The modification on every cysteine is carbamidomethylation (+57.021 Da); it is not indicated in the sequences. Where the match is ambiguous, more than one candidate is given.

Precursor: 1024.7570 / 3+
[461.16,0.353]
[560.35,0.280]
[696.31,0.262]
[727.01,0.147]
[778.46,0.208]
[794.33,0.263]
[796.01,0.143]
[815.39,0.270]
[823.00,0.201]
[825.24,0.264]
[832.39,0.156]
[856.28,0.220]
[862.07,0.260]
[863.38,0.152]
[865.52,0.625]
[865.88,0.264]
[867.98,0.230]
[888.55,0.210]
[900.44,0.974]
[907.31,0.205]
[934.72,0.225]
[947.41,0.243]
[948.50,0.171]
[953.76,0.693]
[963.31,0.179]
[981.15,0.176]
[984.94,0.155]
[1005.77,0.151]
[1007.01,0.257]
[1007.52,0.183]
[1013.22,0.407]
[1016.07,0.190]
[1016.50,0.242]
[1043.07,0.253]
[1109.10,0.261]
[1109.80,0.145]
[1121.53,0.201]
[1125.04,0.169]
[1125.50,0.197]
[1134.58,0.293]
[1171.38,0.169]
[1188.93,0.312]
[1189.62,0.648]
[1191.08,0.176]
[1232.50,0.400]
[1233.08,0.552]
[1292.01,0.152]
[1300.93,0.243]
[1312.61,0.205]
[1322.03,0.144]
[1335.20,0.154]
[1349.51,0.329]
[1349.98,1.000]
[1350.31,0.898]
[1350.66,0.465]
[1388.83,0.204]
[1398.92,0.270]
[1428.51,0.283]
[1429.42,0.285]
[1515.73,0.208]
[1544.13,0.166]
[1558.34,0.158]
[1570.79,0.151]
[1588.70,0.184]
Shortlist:
1. TLCPHSCGVCSIICSDRDESCSSWAK (almost certain)
Mods: only the fixed ones | Formula: C122H194N38O45S5 | Theoretical neutral mass: 3071.2664 Da | Precursor mass error: -5.6 ppm | Bonds covered: 11 of 25 | From protein: ShKT domain-containing protein (AB1Y20_010548, A0AB34IRD8) | Residues: 50-75 | Protein's organism: Prymnesium parvum | Measured neutral mass: 3071.249 Da
What each peak is:
825.24 y7
794.33 y13^2
907.31 y15^2
1109.10 y19^2
1188.93 y20^2
1232.50 y21^2
1300.93 y22^2
867.98 y22^3
1349.98 y23^2
900.44 y23^3
953.76 y24^3
696.31 b6
856.28 b7
1335.20 b23^2
1428.51 b24^2
560.35 y5-H2O
1292.01 b22^2 or y22-H2O^2

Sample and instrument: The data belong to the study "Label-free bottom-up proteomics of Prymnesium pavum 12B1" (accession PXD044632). The analysed material came from Prymnesium parvum. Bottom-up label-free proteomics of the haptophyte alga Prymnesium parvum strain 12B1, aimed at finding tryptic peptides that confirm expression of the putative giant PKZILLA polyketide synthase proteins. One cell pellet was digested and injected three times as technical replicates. Conditions of this sample: strain: 12B1; material: lyophilized cell pellet; extract: tryptic peptides (urea/SDS lysate). The digesting enzyme was trypsin. How were the spectra acquired? On Orbitrap Fusion, using CID. Fragments were measured at unit resolution, so match them within 0.5 m/z.